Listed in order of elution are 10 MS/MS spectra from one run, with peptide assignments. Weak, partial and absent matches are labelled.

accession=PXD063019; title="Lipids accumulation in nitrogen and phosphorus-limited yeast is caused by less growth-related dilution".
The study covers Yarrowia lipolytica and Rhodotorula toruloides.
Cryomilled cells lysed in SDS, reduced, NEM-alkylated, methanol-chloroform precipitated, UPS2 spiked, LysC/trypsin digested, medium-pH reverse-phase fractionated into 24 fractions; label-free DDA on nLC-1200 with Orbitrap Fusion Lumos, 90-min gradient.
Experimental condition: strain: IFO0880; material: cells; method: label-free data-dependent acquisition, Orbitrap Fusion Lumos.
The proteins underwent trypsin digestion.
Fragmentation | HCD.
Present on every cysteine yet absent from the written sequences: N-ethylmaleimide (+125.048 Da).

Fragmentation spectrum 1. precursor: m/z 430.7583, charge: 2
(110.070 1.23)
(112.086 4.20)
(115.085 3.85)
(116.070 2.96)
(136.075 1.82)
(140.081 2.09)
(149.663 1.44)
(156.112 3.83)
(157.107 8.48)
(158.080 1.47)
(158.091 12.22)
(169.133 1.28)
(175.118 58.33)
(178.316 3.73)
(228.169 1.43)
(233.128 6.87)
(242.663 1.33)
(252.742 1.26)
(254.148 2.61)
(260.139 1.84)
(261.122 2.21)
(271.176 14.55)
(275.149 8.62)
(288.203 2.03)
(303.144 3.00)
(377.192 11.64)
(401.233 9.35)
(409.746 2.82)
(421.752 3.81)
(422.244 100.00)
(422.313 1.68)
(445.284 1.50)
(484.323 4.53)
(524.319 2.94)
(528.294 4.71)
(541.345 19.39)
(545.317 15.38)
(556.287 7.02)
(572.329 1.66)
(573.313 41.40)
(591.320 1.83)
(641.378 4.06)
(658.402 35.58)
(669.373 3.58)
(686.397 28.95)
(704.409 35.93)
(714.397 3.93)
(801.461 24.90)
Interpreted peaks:
  175.118 y(1)
  288.203 y(2)
  484.323 y(4)
  242.663 y(4)^2
  541.345 y(5)
  271.176 y(5)^2
  704.409 y(6)
  377.192 b(3)
  573.313 b(5)
  686.397 b(6)
  157.107 y(1)-18
  158.091 y(1)-17
  524.319 y(5)-17
  303.144 b(2)-17
  556.287 b(5)-17
  669.373 b(6)-17
  545.317 a(5)
  658.402 a(6)
  421.752 p-18^2
  422.244 p-17^2
  254.148 internal GPV
  112.086 imm R-17
  136.075 imm Y
Proposed sequence: RYGPVIR
Match confidence: 80%
Measured neutral mass: 859.502 Da

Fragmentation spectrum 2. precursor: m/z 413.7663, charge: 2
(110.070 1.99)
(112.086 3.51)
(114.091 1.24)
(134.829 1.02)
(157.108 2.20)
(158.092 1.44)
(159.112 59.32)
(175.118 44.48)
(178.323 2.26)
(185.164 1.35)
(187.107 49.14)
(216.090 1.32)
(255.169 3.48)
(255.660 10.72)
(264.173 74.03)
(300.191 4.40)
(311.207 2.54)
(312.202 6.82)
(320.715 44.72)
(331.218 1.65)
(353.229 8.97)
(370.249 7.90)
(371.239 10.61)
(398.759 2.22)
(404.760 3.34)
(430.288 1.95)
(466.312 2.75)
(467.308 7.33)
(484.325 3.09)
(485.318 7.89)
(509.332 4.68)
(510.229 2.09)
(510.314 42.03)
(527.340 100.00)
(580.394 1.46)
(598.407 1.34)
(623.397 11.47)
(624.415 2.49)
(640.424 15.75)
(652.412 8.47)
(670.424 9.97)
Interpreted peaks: -
Proposed sequence: no confident match
Measured neutral mass: 825.518 Da

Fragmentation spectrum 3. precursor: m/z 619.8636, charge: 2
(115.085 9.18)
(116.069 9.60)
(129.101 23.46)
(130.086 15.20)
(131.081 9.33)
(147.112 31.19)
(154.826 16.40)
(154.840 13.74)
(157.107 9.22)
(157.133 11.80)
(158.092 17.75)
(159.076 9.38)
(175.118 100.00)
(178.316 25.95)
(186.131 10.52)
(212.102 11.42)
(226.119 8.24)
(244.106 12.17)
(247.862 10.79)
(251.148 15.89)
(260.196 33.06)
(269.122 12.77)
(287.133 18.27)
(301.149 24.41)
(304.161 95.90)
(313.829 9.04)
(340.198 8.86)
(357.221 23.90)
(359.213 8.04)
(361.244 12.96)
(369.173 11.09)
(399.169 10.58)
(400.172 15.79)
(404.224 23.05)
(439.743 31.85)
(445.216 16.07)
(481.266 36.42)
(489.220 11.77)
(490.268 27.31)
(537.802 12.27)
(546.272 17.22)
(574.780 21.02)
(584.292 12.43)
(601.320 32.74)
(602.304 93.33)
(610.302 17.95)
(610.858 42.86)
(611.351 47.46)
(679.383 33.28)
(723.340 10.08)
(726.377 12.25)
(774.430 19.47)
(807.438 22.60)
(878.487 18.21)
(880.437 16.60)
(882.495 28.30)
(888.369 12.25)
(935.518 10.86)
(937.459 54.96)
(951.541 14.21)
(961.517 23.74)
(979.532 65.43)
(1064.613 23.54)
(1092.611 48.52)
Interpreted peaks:
  147.112 y(1)
  260.196 y(2)
  361.244 y(3)
  882.495 y(8)
  357.221 b(3)
  679.383 b(6)
  340.198 b(6)^2
  807.438 b(7)
  404.224 b(7)^2
  878.487 b(8)
  439.743 b(8)^2
  979.532 b(9)
  490.268 b(9)^2
  1092.611 b(10)
  129.101 y(1)-18
  130.086 y(1)-17
  951.541 y(9)-18
  1064.613 y(10)-18
  961.517 b(9)-18
  481.266 b(9)-18^2
  537.802 b(10)-18^2
  610.858 p-18^2
  611.351 p-17^2
  226.119 internal PQ
  301.149 internal QAT
Proposed sequence: RLSPPQQATLK
Match confidence: 85%
Modifications: none
Chemical formula: C54H95N17O16
Calculated mass: 1237.7143 Da
Measured neutral mass: 1237.713 Da

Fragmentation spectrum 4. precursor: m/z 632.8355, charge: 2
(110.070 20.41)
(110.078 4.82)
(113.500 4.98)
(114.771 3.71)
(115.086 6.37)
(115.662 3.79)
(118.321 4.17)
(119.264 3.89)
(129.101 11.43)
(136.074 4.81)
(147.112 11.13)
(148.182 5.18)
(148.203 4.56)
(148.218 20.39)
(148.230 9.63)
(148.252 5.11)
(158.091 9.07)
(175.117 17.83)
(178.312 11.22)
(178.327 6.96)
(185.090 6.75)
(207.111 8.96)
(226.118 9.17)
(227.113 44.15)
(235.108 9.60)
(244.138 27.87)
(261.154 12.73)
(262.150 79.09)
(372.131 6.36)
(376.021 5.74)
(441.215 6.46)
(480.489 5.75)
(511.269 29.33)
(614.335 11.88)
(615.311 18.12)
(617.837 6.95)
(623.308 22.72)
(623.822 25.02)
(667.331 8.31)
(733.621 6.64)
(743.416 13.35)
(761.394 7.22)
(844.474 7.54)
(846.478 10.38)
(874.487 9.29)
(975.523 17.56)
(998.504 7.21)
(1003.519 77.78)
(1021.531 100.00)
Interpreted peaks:
  175.117 y(1)
  262.150 y(2)
  667.331 y(5)
  1021.531 y(9)
  511.269 y(9)^2
  244.138 b(2)
  761.394 b(7)
  874.487 b(8)
  1003.519 b(9)
  158.091 y(1)-17
  227.113 b(2)-17
  846.478 a(8)
  975.523 a(9)
  623.822 p-18^2
  136.074 imm Y
Proposed sequence: SRPGSLYIESR
Match confidence: 85%
Modifications: none
Chemical formula: C54H89N17O18
Calculated mass: 1263.6571 Da
Measured neutral mass: 1263.656 Da

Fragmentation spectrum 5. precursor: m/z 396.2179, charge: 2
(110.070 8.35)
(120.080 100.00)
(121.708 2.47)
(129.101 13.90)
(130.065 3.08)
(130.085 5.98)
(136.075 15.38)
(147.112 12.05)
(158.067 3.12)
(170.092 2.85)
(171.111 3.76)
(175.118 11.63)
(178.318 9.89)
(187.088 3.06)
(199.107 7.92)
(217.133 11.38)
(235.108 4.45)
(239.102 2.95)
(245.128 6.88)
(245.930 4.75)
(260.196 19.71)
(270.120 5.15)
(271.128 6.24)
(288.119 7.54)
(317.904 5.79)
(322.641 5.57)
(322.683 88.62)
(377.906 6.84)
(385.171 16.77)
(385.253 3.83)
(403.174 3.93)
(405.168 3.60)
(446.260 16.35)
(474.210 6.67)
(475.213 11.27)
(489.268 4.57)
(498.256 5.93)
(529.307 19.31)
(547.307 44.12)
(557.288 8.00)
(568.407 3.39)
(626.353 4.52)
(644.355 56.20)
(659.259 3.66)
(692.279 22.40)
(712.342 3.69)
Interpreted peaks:
  147.112 y(1)
  260.196 y(2)
  446.260 y(4)
  547.307 y(5)
  644.355 y(6)
  322.683 y(6)^2
  245.128 b(2)
  129.101 y(1)-18
  130.085 y(1)-17
  626.353 y(6)-18
  217.133 a(2)
  171.111 internal PT-28
  199.107 internal PT
  288.119 internal TGE
  385.171 internal PTGE
  498.256 internal PTGEL
  120.080 imm F
Proposed sequence: FPTGELK
Match confidence: 80%
Measured neutral mass: 790.421 Da

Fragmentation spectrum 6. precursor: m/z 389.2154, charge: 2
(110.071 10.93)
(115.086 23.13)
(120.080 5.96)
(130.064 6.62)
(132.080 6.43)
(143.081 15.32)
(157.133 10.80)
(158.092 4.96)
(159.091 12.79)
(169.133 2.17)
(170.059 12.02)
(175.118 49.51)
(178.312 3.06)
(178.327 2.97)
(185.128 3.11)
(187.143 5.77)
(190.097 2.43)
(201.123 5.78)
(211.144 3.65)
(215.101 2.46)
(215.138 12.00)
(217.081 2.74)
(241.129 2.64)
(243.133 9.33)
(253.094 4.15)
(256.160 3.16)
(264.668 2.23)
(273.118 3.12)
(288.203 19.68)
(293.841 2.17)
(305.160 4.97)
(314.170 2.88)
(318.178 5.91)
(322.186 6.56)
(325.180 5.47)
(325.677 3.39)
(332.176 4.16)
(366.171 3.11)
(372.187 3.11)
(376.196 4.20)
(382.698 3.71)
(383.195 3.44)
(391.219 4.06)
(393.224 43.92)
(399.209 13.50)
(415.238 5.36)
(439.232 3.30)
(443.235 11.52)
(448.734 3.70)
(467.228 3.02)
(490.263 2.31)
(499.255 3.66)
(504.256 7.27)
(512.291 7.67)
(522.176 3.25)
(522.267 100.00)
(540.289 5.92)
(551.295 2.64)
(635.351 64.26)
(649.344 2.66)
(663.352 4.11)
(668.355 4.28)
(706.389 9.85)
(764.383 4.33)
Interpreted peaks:
  175.118 y(1)
  322.186 y(2)
  393.224 y(3)
  522.267 y(4)
  635.351 y(5)
  318.178 y(5)^2
  706.389 y(6)
  143.081 b(2)
  158.092 y(1)-17
  305.160 y(2)-17
  376.196 y(3)-17
  504.256 y(4)-18
  115.086 a(2)
  157.133 internal AI-28
  185.128 internal AI
  215.138 internal IE-28
  243.133 internal IE
  314.170 internal AIE
  120.080 imm F
Proposed sequence: AAIEAFR
Match confidence: 98%
Modifications: none
Chemical formula: C35H56N10O10
Calculated mass: 776.4181 Da
Measured neutral mass: 776.416 Da

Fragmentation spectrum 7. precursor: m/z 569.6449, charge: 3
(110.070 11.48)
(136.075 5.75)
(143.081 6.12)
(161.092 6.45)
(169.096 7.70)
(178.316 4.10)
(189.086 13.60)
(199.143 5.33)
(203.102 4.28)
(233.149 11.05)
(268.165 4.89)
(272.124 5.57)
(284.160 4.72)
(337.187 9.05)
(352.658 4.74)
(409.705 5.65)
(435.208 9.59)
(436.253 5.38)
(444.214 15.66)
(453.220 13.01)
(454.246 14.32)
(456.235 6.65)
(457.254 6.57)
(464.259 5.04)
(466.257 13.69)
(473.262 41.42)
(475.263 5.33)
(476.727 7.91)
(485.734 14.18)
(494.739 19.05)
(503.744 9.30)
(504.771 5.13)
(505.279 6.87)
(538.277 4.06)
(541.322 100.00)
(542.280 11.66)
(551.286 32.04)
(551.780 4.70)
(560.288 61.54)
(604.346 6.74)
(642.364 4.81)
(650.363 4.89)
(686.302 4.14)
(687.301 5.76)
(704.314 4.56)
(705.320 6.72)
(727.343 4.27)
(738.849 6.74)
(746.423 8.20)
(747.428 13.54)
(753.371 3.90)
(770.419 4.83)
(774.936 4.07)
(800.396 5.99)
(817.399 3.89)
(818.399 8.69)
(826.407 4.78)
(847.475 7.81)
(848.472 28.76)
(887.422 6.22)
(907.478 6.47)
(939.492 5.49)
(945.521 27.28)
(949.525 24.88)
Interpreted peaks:
  650.363 y(6)
  848.472 y(8)
  945.521 y(9)
  473.262 y(9)^2
  642.364 y(13)^2
  774.936 y(16)^2
  464.259 y(9)-18^2
  110.070 imm H
Proposed sequence: SAPAPAPAVPPTPHATPK
Match confidence: 65%
Measured neutral mass: 1705.913 Da

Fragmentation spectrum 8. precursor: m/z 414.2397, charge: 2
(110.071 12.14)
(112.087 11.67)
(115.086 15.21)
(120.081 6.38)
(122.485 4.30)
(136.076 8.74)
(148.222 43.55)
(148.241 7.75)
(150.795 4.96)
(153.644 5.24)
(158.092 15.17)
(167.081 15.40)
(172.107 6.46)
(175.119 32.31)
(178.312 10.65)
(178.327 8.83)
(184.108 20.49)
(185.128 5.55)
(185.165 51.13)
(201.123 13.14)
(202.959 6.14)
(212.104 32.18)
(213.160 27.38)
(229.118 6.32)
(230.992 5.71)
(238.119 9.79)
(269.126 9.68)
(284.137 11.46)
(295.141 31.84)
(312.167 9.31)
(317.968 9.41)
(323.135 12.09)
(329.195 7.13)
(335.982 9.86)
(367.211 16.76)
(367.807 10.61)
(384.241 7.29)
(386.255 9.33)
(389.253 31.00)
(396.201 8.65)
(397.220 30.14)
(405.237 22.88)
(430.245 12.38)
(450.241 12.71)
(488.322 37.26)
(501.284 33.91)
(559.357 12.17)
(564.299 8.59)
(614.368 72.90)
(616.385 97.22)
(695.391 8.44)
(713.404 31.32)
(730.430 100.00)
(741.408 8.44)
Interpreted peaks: -
Proposed sequence: none found
Measured neutral mass: 826.465 Da

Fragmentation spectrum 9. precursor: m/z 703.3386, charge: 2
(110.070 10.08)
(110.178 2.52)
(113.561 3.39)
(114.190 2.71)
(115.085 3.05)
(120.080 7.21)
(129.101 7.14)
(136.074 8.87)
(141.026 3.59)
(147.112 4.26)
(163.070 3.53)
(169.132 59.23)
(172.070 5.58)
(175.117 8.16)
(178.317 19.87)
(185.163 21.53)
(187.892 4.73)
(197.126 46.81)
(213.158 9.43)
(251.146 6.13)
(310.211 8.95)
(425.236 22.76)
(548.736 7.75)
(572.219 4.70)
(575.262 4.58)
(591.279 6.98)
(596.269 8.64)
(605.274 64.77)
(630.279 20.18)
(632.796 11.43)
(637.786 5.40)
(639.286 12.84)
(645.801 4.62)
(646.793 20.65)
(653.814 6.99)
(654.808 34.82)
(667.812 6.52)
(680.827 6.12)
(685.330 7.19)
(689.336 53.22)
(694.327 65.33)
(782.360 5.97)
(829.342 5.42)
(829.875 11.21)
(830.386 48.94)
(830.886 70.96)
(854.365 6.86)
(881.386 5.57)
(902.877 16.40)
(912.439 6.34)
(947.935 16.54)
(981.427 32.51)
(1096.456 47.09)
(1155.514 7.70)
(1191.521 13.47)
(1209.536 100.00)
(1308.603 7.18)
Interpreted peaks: -
Proposed sequence: not identified
Measured neutral mass: 1404.663 Da

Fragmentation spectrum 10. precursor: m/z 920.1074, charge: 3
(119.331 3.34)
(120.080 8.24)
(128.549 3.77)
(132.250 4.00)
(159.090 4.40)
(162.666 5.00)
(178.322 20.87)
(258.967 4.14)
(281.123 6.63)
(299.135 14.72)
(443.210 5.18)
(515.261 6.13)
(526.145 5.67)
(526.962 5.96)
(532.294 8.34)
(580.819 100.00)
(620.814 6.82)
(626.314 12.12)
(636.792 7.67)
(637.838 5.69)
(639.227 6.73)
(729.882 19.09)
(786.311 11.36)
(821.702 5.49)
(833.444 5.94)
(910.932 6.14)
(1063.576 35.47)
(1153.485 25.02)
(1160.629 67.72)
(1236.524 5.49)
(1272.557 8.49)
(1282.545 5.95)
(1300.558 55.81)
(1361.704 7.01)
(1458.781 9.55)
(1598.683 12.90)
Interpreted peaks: -
Proposed sequence: unknown
Measured neutral mass: 2757.300 Da